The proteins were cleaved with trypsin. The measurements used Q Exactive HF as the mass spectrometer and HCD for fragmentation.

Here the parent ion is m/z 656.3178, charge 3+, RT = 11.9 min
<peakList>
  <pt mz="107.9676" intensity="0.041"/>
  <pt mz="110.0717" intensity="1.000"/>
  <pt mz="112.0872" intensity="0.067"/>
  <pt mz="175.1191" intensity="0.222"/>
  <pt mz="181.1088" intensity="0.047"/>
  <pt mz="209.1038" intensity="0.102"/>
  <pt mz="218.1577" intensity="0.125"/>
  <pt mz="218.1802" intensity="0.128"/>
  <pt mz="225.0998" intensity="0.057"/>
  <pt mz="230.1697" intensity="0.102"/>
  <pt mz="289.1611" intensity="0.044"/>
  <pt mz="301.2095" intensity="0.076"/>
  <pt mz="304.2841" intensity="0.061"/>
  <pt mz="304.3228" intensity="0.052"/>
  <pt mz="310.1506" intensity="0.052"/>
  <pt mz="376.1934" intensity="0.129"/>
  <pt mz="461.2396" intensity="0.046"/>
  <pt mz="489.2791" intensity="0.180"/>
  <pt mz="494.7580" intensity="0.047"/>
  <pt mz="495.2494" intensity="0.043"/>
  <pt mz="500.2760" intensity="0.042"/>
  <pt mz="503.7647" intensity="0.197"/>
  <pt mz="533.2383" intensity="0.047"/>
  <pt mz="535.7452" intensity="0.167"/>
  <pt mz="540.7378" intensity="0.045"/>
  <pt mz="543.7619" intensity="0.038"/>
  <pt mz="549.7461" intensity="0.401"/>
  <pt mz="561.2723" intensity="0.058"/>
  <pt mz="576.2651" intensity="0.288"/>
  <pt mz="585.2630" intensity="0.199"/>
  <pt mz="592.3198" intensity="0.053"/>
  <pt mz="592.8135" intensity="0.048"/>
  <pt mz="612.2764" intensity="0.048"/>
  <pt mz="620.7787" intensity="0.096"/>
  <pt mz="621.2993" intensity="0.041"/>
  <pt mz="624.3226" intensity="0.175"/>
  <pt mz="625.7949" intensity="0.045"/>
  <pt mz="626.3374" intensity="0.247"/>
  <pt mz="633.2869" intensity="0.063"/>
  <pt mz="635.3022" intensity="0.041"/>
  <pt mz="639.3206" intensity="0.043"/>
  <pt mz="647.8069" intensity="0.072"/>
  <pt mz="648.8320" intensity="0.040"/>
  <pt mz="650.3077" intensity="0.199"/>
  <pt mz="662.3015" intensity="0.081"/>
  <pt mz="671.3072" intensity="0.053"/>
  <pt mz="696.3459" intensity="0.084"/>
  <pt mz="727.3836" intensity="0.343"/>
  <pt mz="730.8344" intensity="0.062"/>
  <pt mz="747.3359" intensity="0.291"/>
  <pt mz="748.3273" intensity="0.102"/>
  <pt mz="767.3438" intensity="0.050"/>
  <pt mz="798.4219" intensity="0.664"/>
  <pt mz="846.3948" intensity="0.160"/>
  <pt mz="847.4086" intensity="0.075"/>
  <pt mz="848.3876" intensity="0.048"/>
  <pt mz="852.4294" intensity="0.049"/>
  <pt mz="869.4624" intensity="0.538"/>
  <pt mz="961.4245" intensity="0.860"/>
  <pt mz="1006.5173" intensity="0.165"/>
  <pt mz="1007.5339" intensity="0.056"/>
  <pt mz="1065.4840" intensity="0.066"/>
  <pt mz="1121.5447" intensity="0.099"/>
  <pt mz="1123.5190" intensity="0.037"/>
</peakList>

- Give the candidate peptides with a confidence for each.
  [+229.1629]-AC[+57.0215]DGNVDHAATHISNR
ID confidence: confident, 99%

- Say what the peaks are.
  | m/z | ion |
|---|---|
| 110.0717 | imm(H) |
| 112.0872 | imm(R-NH3) |
| 175.1191 | y1+ |
| 181.1088 | internal-HA-CO |
| 209.1038 | internal-HA |
| 230.1697 | tag ion |
| 289.1611 | y2+ |
| 301.2095 | b1+ |
| 310.1506 | internal-ATH |
| 376.1934 | y3+ |
| 461.2396 | b2+ |
| 489.2791 | y4+ |
| 494.7580 | y9-H2O++ |
| 495.2494 | y9-NH3++ |
| 503.7647 | y9++ |
| 540.7378 | b8-H2O++ |
| 549.7461 | b8++ |
| 561.2723 | y10++ |
| 576.2651 | b3+ |
| 585.2630 | b9++ |
| 612.2764 | b10-NH3++ |
| 620.7787 | b10++ |
| 626.3374 | y5+ |
| 633.2869 | b4+ |
| 650.3077 | parent-H2O+++ |
| 662.3015 | b11-H2O++ |
| 671.3072 | b11++ |
| 696.3459 | y13++ |
| 727.3836 | y6+ |
| 730.8344 | b12-H2O++ |
| 747.3359 | b5+ |
| 798.4219 | y7+ |
| 846.3948 | b6+ |
| 852.4294 | y8-NH3+ |
| 869.4624 | y8+ |
| 961.4245 | b7+ |
| 1006.5173 | y9+ |
| 1121.5447 | y10+ |

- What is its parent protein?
  Negative regulator of ubiquitin-like proteins 1 (Nub1, A0ABK0LZ87), residues 405 to 420.

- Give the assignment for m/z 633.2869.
  Peak m/z 633.2869 -> b4+: the first 4 residues (ACDG), charge 1+.

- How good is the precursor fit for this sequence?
  The error is +1.9 ppm relative to the theoretical m/z of 656.3165.

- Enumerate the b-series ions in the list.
  b1, b2, b3, b4, b5, b6, b7, b8, b9, b10 and b11.